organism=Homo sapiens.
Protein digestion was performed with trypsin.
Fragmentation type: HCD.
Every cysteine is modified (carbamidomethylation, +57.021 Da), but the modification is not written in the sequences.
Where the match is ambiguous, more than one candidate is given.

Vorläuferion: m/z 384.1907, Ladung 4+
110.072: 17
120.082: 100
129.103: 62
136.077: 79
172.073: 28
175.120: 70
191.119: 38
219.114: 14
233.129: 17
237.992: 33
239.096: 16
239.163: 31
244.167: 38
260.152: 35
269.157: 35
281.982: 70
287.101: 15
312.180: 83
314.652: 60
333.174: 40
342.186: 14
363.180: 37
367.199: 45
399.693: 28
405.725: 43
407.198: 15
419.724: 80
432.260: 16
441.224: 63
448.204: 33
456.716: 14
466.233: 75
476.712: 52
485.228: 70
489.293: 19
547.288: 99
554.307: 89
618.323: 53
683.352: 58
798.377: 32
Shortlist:
1) SKYSVGNDELEHR (99%)
Modifications: none
Precursor mass error: +7.7 ppm
Explained intensity: 53%
Bonds covered: 9 of 12
Protein's organism: Homo sapiens
Observed mass: 1532.734 Da
Order not shown by the fragments: S1-S4
Ions assigned: 110.072 imm H, 136.077 imm Y, 172.073 int. GN, 175.120 y1, 287.101 int. GND, 312.180 y2, 333.174 y5-H2O 2+, 399.693 y6 2+, 407.198 int. YSVG, 441.224 y3, 448.204 y7-NH3 2+, 456.716 y7 2+, 466.233 b4, 476.712 y8-NH3 2+, 485.228 y8 2+, 547.288 b5-H2O, 554.307 y4, 683.352 y5, 798.377 y6